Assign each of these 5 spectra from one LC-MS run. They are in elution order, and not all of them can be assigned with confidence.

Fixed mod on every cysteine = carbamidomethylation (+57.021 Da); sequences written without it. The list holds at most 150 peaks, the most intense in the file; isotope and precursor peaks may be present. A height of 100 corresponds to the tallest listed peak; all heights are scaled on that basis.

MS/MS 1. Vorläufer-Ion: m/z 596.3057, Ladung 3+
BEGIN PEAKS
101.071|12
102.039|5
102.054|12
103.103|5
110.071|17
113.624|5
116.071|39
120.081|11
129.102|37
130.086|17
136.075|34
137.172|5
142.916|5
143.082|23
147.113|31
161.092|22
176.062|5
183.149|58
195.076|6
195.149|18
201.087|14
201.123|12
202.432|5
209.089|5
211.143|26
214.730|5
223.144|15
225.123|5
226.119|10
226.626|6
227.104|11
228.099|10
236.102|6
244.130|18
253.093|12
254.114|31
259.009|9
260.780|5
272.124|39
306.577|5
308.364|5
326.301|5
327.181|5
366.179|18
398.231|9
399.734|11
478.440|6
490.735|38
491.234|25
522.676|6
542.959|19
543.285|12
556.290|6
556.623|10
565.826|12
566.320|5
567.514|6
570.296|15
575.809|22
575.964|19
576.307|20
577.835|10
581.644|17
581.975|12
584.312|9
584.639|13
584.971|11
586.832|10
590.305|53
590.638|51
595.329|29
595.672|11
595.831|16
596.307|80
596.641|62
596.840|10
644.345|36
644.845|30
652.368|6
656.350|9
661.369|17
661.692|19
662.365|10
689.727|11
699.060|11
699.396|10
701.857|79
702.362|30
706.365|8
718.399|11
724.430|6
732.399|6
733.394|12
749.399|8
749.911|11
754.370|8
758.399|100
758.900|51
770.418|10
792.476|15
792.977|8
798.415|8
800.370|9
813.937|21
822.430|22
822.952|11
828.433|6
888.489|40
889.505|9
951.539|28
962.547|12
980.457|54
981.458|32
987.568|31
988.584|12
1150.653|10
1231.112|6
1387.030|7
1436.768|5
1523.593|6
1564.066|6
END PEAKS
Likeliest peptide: (ac)-TQIDHYVGIARDQTK
Conf.: secure
Explained peaks: 101.071 = Q immonium | 110.071 = H immonium | 116.071 = a1 | 129.102 = y1-18 | 130.086 = y1-17 | 136.075 = Y immonium | 147.113 = y1 | 244.130 = a2 | 254.114 = b2-18 | 272.124 = b2 | 366.179 = internal IDH | 575.809 = y10^2 | 576.307 = y10^2 M+1 | 590.305 = prec-18^3 | 590.638 = prec-18^3 M+1 | 596.307 = prec^3 | 596.641 = prec^3 M+1 | 644.345 = y11^2 | 644.845 = y11^2 M+1 | 701.857 = y12^2 | 702.362 = y12^2 M+1 | 749.399 = y13-18^2 | 758.399 = y13^2 | 758.900 = y13^2 M+1 | 822.430 = y14^2 | 888.489 = y8 | 987.568 = y9

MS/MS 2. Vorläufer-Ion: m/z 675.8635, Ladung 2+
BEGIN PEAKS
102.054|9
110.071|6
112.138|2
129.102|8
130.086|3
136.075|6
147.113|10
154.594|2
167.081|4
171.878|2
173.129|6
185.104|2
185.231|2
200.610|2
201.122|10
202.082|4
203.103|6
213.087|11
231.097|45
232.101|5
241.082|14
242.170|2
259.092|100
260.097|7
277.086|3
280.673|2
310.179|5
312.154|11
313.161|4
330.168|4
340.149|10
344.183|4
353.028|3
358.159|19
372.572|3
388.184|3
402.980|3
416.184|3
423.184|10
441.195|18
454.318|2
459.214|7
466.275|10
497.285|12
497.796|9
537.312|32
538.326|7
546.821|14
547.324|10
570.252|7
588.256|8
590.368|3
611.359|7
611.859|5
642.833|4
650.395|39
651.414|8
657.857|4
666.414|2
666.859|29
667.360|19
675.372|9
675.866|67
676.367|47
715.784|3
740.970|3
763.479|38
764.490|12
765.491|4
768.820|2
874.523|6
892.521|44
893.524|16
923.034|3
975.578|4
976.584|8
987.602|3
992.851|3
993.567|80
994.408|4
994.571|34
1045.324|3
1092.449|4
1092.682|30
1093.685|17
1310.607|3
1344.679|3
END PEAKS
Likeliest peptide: EEVTELLARYK
Conf.: secure
Explained peaks: 102.054 = a1 | 129.102 = y1-18 | 130.086 = y1-17 | 136.075 = Y immonium | 147.113 = y1 | 173.129 = internal VT-28 | 201.122 = internal VT | 231.097 = a2 | 232.101 = a2 M+1 | 241.082 = b2-18 | 259.092 = b2 | 260.097 = b2 M+1 | 330.168 = a3 | 340.149 = b3-18 | 358.159 = b3 | 441.195 = b4-18 | 466.275 = y3 | 497.285 = y8^2 | 537.312 = y4 | 546.821 = y9^2 | 547.324 = y9^2 M+1 | 650.395 = y5 | 666.859 = prec-18^2 | 667.360 = prec-18^2 M+1 | 675.866 = prec^2 | 676.367 = prec^2 M+1 | 763.479 = y6 | 892.521 = y7 | 893.524 = y7 M+1 | 993.567 = y8 | 994.571 = y8 M+1

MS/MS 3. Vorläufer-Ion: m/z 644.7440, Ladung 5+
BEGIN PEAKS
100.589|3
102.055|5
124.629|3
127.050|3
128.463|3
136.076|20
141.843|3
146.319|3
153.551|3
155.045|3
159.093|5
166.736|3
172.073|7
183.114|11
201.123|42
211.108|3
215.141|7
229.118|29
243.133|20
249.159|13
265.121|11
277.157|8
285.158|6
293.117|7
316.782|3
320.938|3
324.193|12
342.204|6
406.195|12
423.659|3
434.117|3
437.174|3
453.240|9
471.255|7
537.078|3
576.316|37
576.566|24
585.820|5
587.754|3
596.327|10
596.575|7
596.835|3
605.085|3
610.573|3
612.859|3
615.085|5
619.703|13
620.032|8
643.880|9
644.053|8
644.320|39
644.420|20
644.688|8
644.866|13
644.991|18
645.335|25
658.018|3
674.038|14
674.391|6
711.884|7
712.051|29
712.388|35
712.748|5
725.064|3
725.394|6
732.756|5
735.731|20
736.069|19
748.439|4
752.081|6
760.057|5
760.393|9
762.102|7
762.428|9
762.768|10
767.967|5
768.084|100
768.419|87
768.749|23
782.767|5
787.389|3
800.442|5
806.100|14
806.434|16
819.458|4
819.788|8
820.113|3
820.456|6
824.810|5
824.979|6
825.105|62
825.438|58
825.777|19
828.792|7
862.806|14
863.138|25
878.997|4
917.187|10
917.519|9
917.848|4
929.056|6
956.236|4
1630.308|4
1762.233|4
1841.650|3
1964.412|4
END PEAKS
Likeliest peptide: EVLEYLGNPANYPVSIRFGRPRLTSNEK
Conf.: probable
Explained peaks: 102.055 = a1 | 136.076 = Y immonium | 172.073 = internal GN | 201.123 = a2 | 211.108 = b2-18 | 215.141 = internal LT | 229.118 = b2 | 243.133 = internal LE | 285.158 = internal LGN | 324.193 = b3-18 | 342.204 = b3 | 406.195 = internal LEY | 453.240 = b4-18 | 674.038 = y17^3 | 712.051 = y18^3 | 712.388 = y18^3 M+1 | 735.731 = y19^3 | 736.069 = y19^3 M+1 | 768.084 = y20^3 | 768.419 = y20^3 M+1 | 768.749 = y20^3 M+2 | 806.100 = y21^3 | 806.434 = y21^3 M+1 | 825.105 = y22^3 | 825.438 = y22^3 M+1 | 825.777 = y22^3 M+2 | 862.806 = y23^3 | 863.138 = y23^3 M+1

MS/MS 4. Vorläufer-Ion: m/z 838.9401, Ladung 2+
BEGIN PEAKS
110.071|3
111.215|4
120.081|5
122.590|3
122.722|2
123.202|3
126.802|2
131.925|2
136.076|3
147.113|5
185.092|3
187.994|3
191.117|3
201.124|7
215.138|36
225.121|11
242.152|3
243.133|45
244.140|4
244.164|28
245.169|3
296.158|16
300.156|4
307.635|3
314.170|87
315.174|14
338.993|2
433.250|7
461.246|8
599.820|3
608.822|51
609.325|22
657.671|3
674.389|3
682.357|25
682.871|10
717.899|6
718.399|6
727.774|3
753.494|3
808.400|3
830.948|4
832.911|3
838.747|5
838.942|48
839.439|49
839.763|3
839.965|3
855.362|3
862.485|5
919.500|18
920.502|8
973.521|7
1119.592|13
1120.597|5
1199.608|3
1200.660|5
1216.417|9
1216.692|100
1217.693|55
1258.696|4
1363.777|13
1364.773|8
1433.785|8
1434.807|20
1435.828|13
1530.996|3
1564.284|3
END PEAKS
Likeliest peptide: (ac)-SIAFPSIGSGRNGFPK
Conf.: probable
Explained peaks: 120.081 = F immonium | 147.113 = y1 | 185.092 = internal PS | 201.124 = internal SI | 215.138 = a2 | 225.121 = b2-18 | 243.133 = b2 | 244.164 = y2 | 245.169 = y2 M+1 | 296.158 = b3-18 | 314.170 = b3 | 315.174 = b3 M+1 | 599.820 = y12-18^2 | 608.822 = y12^2 | 609.325 = y12^2 M+1 | 682.357 = y13^2 | 838.942 = prec^2 | 839.439 = prec^2 M+1 | 1119.592 = y11 | 1120.597 = y11 M+1 | 1199.608 = y12-17

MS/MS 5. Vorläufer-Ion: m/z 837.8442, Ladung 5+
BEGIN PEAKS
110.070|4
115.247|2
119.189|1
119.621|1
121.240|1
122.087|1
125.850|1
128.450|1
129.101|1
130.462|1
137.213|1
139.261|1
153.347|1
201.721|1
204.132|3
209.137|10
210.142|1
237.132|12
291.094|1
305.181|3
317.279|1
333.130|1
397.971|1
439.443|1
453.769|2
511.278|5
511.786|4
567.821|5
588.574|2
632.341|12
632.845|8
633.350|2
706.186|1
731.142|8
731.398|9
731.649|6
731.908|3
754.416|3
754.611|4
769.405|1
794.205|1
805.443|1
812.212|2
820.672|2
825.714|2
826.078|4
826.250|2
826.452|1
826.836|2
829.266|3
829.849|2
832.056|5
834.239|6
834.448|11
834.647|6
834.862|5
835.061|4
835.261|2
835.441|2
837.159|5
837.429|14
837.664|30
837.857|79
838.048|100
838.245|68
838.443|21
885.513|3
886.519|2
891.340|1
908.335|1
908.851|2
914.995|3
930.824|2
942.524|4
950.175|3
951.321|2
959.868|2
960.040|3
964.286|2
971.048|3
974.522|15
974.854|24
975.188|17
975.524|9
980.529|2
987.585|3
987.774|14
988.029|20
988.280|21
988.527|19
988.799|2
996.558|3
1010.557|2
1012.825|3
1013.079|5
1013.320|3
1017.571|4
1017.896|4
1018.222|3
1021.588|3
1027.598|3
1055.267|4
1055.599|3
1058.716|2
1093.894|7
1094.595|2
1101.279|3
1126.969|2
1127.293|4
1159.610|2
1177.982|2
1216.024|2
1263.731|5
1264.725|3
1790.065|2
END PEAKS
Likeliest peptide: HVPRAVFVDLEPTVIDEIRN(deam)GPYRQLFHPEQLITGK
Conf.: favoured
Other possibilities: HVPRAVFVDLEPTVIDEIRNGPYRQ(deam)LFHPEQLITGK - outside chance; HVPRAVFVDLEPTVIDEIRNGPYRQLFHPEQLITGK isolated at M+1 - outside chance
Explained peaks, assuming the first: 110.070 = H immonium | 129.101 = y1-18 | 204.132 = y2 | 209.137 = a2 | 210.142 = a2 M+1 | 237.132 = b2 | 305.181 = y3 | 453.769 = b8^2 | 511.278 = b9^2 | 511.786 = y9^2 | 567.821 = b10^2 | 632.341 = b11^2 | 632.845 = b11^2 M+1 | 633.350 = b11^2 M+2 | 731.398 = b13^2 | 834.239 = prec-18^5 | 834.448 = prec-17^5 | 834.647 = prec-17^5 M+1 | 885.513 = y8 | 886.519 = y8 M+1 | 942.524 = y16^2 | 1093.894 = y28^3

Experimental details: The origin of the sample is Homo sapiens. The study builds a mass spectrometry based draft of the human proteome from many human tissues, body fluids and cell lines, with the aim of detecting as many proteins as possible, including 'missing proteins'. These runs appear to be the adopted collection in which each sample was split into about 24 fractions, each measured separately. Digestion: trypsin. Fragmentation was carried out by HCD.